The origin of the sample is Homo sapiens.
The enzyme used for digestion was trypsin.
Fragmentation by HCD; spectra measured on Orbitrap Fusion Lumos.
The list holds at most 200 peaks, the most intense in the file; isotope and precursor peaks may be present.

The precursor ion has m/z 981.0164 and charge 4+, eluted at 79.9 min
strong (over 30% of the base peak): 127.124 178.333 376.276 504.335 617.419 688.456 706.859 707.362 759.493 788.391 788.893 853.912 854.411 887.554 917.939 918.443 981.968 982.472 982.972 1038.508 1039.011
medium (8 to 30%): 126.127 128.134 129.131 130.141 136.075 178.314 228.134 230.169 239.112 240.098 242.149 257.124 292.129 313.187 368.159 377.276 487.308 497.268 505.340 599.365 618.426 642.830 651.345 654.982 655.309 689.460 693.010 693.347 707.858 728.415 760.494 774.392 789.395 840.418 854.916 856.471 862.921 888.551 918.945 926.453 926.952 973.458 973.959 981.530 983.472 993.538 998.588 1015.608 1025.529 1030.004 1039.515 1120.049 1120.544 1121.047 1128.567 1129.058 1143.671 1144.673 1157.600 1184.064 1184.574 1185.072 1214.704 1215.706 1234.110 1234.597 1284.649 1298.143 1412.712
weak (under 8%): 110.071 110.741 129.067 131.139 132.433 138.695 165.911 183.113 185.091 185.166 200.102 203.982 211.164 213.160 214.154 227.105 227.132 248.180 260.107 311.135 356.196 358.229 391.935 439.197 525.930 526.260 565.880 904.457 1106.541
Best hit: [TMT6plex]-QLQEQHYQQYMQQLYQVQLAQQQAALQK[TMT6plex]
ID confidence: firm
Modified residues: a TMT 6/10/11-plex tag on the N-terminus and a TMT 6/10/11-plex tag on K28
Elemental formula: C168[13C]8H276N46[15N]2O51S
Calculated monoisotopic mass: 3920.0409 Da
Intensity explained: 71%
Cleavages seen: 22 of 27
Precursor neutral mass: 3920.036 Da
Annotation: b14 2+ M+1 (1039.011), b10 2+ (788.391), y1 (376.276), y2 (504.335), y5 (759.493), y3 (617.419), b10 2+ M+1 (788.893), b12 2+ M+1 (918.443), y4 (688.456), b9 2+ (706.859), b9 2+ M+1 (707.362), b11 2+ (853.912), b14 2+ (1038.508), b12 2+ (917.939), reporter ion (127.124), b11 2+ M+1 (854.411), y6 (887.554), imm. Y (136.075), b14 2+ M+2 (1039.515), reporter ion (126.127), y9 (1214.704), internal-YQ (292.129), cleaved tag (230.169), b15 2+ M+1 (1120.544), y7 (1015.608), reporter ion (128.134), b5 (856.471), b8 2+ (642.830), b15 2+ (1120.049), b13-NH3 2+ (973.458), y5 M+1 (760.494), internal-QQ (257.124), b12 2+ M+2 (918.945), y8 (1143.671), b10 2+ M+2 (789.395), b13-NH3 2+ M+1 (973.959), b6 2+ (497.268), b16 2+ (1184.064), y4 M+1 (689.460), internal-QV (228.134), b11 2+ M+2 (854.916), b6 (993.538), b16 2+ M+1 (1184.574), y6 M+1 (888.551), y2-NH3 (487.308), y3 M+1 (618.426), b16 2+ M+2 (1185.072), b4 (728.415), internal-QLA (313.187), b15 2+ M+2 (1121.047), b9 (1412.712), b9 2+ M+2 (707.858), b8 (1284.649), y7-NH3 (998.588), y9 M+1 (1215.706), y1 M+1 (377.276), b14-NH3 2+ (1030.004), reporter ion (129.131), internal-LQ (242.149), y8 M+1 (1144.673), b3 (599.365), y2 M+1 (505.340), reporter ion (130.141), b1 (358.229), internal-AQ (200.102), internal-MQ (260.107), internal-LQ-CO (214.154), reporter ion (131.139), imm. H (110.071)